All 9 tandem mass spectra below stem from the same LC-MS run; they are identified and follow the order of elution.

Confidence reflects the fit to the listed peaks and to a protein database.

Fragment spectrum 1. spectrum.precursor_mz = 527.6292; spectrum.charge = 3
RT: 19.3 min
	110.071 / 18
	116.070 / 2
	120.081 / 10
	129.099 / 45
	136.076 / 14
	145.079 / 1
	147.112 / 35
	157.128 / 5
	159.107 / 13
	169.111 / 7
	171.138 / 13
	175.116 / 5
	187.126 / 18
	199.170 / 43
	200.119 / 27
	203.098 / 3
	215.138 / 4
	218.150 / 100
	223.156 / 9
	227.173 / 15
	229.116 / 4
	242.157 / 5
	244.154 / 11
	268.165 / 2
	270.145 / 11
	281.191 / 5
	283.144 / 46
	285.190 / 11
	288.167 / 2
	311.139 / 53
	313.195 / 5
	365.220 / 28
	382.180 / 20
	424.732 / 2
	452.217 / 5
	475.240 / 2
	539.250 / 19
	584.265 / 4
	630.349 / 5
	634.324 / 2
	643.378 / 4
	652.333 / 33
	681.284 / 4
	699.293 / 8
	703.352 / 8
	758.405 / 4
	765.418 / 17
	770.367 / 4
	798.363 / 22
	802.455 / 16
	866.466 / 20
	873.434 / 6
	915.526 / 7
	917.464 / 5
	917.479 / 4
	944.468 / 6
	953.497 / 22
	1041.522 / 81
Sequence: LLAGAIPADDGKDVPK selected as M+1
Chance of being right: 0.90
Runners-up: none found
Fragment assignments: y1 = 147.112, y6 = 643.378, y7 = 758.405, y8 = 873.434, y9 = 944.468, y10 = 1041.522, b2 = 227.173

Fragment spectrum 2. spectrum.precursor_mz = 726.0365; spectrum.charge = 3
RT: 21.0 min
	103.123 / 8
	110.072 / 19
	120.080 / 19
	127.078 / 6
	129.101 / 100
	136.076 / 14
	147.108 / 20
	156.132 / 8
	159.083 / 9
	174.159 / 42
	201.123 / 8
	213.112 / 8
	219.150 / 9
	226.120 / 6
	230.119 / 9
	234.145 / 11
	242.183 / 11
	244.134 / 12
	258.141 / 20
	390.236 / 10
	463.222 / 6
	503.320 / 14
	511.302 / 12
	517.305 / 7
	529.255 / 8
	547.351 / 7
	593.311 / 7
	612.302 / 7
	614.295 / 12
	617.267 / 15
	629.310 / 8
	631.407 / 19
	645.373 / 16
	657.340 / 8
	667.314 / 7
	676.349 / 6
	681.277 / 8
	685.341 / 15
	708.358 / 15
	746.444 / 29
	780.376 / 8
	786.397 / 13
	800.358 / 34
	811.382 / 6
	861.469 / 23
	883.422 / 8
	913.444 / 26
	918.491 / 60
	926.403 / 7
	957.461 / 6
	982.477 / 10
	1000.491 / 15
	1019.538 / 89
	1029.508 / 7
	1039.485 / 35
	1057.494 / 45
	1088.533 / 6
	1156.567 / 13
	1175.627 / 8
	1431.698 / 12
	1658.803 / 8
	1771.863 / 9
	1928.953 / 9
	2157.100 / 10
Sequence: VFTHEADLSGVTGDN(deam)KLGVSK selected as M+1
Chance of being right: 0.90
Runners-up: none found
Fragment assignments: y2 = 234.145, y4 = 390.236, y5 = 503.320, y7 = 746.444, y8 = 861.469, y9 = 918.491, y10 = 1019.538, y12 = 1175.627, y19 = 1928.953, b5 = 614.295, b7 = 800.358, b8 = 913.444, b10 = 1057.494, b10++ = 529.255, b11 = 1156.567, b12++ = 629.310, y20-H2O++ = 1029.508, b10-H2O = 1039.485, a2 = 219.150, LS internal = 201.123, Imm-H = 110.072, Imm-F = 120.080

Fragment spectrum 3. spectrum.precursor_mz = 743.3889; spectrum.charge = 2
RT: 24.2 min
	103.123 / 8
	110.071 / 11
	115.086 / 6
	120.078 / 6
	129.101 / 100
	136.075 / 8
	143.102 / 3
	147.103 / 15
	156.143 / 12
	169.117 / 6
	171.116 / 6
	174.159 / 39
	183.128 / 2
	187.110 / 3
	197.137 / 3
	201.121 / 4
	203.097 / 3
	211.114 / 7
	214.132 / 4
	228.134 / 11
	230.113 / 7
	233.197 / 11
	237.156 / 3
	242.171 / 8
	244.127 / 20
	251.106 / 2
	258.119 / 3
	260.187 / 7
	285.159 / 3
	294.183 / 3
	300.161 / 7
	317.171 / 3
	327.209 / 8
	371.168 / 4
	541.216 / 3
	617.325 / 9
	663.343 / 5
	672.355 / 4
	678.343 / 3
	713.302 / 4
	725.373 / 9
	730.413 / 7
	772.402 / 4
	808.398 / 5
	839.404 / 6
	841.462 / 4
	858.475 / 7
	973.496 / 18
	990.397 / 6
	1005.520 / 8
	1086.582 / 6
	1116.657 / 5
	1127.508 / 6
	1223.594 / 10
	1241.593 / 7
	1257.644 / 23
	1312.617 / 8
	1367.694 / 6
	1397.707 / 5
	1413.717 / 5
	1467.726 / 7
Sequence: VQGNLDQLNQDLK selected as M+1
Chance of being right: 0.99
Runners-up: none found
Fragment assignments: y5 = 617.325, y6 = 730.413, y7 = 858.475, y8 = 973.496, y9 = 1086.582, y11 = 1257.644, b2 = 228.134, b3 = 285.159, y1-H2O = 129.101, y12-H2O = 1367.694

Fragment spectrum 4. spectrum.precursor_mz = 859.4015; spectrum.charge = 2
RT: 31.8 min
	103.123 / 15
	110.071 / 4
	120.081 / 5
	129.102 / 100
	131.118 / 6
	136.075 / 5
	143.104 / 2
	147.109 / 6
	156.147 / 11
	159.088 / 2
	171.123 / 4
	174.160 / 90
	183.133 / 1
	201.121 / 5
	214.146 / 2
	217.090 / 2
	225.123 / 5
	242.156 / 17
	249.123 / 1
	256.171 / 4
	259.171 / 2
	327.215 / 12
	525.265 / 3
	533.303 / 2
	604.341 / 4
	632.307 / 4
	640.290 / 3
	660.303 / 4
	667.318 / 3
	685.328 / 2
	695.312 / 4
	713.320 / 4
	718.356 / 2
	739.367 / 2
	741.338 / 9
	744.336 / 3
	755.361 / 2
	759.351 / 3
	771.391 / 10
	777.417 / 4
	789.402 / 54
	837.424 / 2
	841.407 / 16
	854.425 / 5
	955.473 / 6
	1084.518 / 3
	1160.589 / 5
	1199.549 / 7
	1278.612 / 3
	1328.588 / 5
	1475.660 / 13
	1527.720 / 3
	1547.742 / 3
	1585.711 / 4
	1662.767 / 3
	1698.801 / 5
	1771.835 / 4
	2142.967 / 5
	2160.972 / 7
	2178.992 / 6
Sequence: IQFEDETLTDNTYK selected as M+1
Chance of being right: 0.90
Runners-up: none found
Fragment assignments: y4 = 525.265, y5 = 640.290, y6 = 741.338, y7 = 854.425, y8 = 955.473, y9 = 1084.518, y10 = 1199.549, y11 = 1328.588, y12 = 1475.660, y1-H2O = 129.102, y13-H2O = 1585.711, b2-NH3 = 225.123, Imm-F = 120.081, Imm-Y = 136.075

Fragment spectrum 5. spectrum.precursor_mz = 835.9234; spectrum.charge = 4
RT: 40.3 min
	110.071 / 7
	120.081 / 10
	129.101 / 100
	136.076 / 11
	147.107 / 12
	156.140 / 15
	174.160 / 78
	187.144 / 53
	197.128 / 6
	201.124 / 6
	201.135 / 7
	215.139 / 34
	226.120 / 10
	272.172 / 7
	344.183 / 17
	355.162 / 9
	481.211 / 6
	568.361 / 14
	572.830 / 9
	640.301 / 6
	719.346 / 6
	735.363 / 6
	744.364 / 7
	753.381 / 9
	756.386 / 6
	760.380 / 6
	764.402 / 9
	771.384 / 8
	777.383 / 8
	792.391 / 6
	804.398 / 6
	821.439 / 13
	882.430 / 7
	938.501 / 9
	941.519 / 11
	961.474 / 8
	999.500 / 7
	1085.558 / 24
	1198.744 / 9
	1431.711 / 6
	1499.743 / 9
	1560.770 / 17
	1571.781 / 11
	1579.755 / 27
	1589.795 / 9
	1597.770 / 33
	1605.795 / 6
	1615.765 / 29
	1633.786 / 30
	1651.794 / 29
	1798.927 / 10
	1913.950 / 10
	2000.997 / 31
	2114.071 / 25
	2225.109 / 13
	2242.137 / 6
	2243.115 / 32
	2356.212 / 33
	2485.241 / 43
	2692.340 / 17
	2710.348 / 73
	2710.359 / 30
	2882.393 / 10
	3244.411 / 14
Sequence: TIEIGDPQELELSDLGEKEETAGSQTPAKPR selected as M+2
Chance of being right: 0.90
Runners-up: none found
Fragment assignments: y2 = 272.172, y5 = 568.361, y9 = 941.519, y17 = 1798.927, y18 = 1913.950, y19 = 2000.997, y20 = 2114.071, y21 = 2243.115, y22 = 2356.212, y23 = 2485.241, y25 = 2710.348, y27 = 2882.393, y27+++ = 961.474, b2 = 215.139, b3 = 344.183, y21-H2O = 2225.109, y25-H2O = 2692.340, b2-H2O = 197.128, a2 = 187.144, PQE internal = 355.162

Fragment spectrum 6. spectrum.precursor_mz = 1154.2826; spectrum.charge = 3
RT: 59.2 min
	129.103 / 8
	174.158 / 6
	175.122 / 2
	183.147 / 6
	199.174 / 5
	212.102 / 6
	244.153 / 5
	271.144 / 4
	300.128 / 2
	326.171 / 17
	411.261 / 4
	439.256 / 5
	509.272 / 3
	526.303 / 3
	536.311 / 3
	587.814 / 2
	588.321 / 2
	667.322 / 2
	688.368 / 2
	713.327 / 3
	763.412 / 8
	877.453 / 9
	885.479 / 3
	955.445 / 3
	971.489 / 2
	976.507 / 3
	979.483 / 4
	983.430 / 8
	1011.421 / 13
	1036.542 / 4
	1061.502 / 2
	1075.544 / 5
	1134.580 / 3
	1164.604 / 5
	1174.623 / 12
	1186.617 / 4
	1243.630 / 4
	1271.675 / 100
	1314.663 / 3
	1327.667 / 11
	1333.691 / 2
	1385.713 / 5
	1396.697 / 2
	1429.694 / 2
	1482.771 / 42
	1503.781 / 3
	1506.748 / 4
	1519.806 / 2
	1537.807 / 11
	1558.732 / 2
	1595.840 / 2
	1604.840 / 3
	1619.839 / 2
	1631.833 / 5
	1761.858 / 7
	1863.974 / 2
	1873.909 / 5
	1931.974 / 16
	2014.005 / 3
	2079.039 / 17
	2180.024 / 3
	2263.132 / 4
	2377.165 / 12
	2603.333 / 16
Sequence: YGKPIYTNVQYPIPIDIPNPPTVNPTGVYAR selected as M+3
Chance of being right: 0.90
Runners-up: none found
Fragment assignments: y7 = 763.412, y8 = 877.453, y11 = 1174.623, y11++ = 587.814, y12 = 1271.675, y13 = 1385.713, y14 = 1482.771, b9 = 1036.542, b10 = 1164.604, b11 = 1327.667, b13 = 1537.807, b13-H2O = 1519.806, PN internal = 212.102, PID internal = 326.171, IPID internal = 439.256, PPTVN internal = 509.272, PIPID internal = 536.311, PIYTNV internal = 688.368, y11++ iso1 = 588.321

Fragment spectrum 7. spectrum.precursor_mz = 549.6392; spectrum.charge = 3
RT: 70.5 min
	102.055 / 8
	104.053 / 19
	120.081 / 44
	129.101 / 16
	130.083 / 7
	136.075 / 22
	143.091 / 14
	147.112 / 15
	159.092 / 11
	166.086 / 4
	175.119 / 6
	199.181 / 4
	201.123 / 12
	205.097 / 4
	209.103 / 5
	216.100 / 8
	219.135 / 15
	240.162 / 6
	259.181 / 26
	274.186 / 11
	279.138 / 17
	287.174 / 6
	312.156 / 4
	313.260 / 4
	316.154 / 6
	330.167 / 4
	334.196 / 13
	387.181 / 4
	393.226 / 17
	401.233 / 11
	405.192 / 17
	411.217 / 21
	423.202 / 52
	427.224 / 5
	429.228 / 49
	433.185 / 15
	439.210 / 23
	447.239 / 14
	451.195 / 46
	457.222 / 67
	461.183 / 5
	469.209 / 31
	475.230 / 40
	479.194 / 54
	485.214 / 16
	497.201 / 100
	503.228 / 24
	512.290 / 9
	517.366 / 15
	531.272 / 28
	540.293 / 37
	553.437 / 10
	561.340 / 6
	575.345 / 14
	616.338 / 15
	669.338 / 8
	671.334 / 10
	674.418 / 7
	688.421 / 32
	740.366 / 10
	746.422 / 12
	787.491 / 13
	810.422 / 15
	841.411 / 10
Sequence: HAALFMSTVLSEVLK selected as M+1
Chance of being right: 0.99
Runners-up: none found
Fragment assignments: y1 = 147.112, y5 = 575.345, y6 = 688.421, y7 = 787.491, b2 = 209.103, b4 = 393.226, b5 = 540.293, b6 = 671.334, y1-H2O = 129.101, b8-H2O = 841.411, LSE-H2O internal = 312.156, LSE internal = 330.167, Imm-E = 102.055, Imm-M = 104.053, Imm-F = 120.081

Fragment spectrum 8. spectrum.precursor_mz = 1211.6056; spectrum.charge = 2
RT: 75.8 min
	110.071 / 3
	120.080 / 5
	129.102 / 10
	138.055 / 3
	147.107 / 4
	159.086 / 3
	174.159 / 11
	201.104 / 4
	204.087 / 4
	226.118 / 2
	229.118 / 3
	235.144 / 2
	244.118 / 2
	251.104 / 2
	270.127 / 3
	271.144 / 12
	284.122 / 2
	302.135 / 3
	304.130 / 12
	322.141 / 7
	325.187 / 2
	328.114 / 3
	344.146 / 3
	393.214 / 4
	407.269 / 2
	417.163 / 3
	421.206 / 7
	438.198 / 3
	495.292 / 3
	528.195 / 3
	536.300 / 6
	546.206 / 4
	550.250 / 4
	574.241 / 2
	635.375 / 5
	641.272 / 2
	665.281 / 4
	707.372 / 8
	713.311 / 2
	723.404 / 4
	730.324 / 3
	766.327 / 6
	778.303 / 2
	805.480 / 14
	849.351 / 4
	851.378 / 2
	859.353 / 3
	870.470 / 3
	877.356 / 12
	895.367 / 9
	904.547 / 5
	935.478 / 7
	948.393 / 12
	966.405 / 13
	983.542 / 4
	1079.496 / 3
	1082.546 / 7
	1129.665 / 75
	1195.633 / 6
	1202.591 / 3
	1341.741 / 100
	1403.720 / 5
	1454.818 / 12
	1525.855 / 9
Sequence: ASYVEDTEAIPDPGAVGLVEFLK selected as M+2
Chance of being right: 0.90
Runners-up: none found
Fragment assignments: y3 = 407.269, y4 = 536.300, y5 = 635.375, y7 = 805.480, y8 = 904.547, y11 = 1129.665, y13 = 1341.741, y14 = 1454.818, y15 = 1525.855, b3 = 322.141, b4 = 421.206, b5 = 550.250, b6 = 665.281, b7 = 766.327, b8 = 895.367, b9 = 966.405, b10 = 1079.496, y1-H2O = 129.102, b3-H2O = 304.130, b8-H2O = 877.356, b9-H2O = 948.393, a4 = 393.214, PGA internal = 226.118, VE internal = 229.118, SY internal = 251.104, TEA-H2O internal = 284.122, TEA internal = 302.135, PGAV internal = 325.187, VED internal = 344.146, DTEA internal = 417.163, PDPGA internal = 438.198, PGAVGL internal = 495.292, Imm-F = 120.080

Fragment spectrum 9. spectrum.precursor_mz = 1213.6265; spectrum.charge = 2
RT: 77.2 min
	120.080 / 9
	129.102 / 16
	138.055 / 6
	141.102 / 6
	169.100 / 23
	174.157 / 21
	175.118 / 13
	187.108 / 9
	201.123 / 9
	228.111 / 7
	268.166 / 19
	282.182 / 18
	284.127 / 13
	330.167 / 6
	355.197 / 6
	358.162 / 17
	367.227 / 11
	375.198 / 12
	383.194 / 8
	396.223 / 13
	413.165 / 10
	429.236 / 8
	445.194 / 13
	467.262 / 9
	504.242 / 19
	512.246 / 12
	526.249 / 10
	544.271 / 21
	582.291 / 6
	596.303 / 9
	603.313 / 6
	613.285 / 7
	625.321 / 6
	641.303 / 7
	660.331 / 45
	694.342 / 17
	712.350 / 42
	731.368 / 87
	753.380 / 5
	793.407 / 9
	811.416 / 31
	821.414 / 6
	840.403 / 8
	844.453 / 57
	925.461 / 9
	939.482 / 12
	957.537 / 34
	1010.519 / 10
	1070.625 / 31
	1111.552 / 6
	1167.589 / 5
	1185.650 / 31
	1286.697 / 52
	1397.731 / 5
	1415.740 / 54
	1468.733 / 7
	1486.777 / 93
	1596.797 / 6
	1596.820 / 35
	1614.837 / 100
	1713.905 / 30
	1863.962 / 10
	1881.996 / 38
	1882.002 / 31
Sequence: VSIEDPAVQAETDLLIAGVEAER selected as M+1
Chance of being right: 0.99
Runners-up: none found
Fragment assignments: y1 = 175.118, y3 = 375.198, y4 = 504.242, y5 = 603.313, y6 = 660.331, y7 = 731.368, y8 = 844.453, y9 = 957.537, y10 = 1070.625, y11 = 1185.650, y12 = 1286.697, y13 = 1415.740, y14 = 1486.777, y15 = 1614.837, y16 = 1713.905, y18 = 1881.996, b2 = 187.108, b4 = 429.236, b7 = 712.350, b8 = 811.416, b9 = 939.482, b10 = 1010.519, b14 = 1468.733, y13-H2O = 1397.731, y15-H2O = 1596.820, y21-NH3++ = 1111.552, b2-H2O = 169.100, b3-H2O = 282.182, b5-H2O = 526.249, b7-H2O = 694.342, b8-H2O = 793.407, SI internal = 201.123, PAV internal = 268.166, DPA internal = 284.127, SIE internal = 330.167, IED internal = 358.162, DPAV internal = 383.194, PAVQ internal = 396.223, EDPA internal = 413.165, SIED internal = 445.194, PAVQA internal = 467.262, PAVQAE internal = 596.303

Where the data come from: The proteins were cleaved with trypsin.